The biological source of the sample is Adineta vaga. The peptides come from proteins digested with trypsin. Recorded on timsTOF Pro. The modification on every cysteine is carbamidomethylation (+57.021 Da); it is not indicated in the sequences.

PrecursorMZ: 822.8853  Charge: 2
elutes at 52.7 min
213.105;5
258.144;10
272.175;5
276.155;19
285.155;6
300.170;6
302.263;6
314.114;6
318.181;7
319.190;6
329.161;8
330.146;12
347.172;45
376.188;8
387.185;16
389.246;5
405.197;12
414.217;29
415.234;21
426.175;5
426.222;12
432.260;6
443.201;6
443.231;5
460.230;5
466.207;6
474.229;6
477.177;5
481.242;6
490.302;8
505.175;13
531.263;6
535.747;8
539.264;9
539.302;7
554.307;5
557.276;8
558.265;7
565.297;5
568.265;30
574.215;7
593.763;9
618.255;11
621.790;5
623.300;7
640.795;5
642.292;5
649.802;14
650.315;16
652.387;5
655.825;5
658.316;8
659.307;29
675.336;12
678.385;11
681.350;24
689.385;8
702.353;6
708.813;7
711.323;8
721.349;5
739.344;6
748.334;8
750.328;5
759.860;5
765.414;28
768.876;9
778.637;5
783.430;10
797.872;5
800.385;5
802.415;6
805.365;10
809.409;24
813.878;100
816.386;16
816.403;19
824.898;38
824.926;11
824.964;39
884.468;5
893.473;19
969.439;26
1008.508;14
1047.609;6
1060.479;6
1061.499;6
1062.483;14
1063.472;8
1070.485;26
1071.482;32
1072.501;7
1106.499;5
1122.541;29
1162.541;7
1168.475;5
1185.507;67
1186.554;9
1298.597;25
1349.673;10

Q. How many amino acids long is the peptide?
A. 13 residues.

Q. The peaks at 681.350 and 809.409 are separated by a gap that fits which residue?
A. A gap of 128.059 fits glutamine (Q), residue mass 128.059.

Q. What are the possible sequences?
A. QAFIDTCQLYEEK (prob. 99%)

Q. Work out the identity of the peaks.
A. y2-H2O (258.144) | y2 (276.155) | b3-H2O (329.161) | b3-NH3 (330.146) | b3 (347.172) | int. FID (376.188) | y3-H2O (387.185) | y3 (405.197) | b4-NH3 (443.231) | int. DTCQ (505.175) | y8^2 (535.747) | b5-H2O (557.276) | b5-NH3 (558.265) | y4 (568.265) | y10-H2O^2 (640.795) | y10^2 (649.802) | b6-H2O (658.316) | b6-NH3 (659.307) | y5 (681.350) | y6 (809.409) | prec-H2O^2 (813.878) | y7 (969.439) | b9-NH3 (1060.479) | y8 (1070.485) | y8 13C (1071.482) | y9-NH3 (1168.475) | y9 (1185.507) | y10 (1298.597)

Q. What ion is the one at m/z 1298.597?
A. The ion observed at m/z 1298.597 is y10. It represents the last 10 residues (IDTCQLYEEK), charge 1+.

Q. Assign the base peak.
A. The ion observed at m/z 813.878 is prec-H2O^2. It represents the whole peptide after loss of water.

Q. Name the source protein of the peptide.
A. F-box domain-containing protein (EDS130_LOCUS17050, A0A814JTG3, Adineta ricciae), residues 255 to 267; the same sequence is also encoded elsewhere (other genes: 1).

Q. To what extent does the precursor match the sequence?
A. Taking 822.8823 as the calculated m/z, the error equals +3.6 ppm.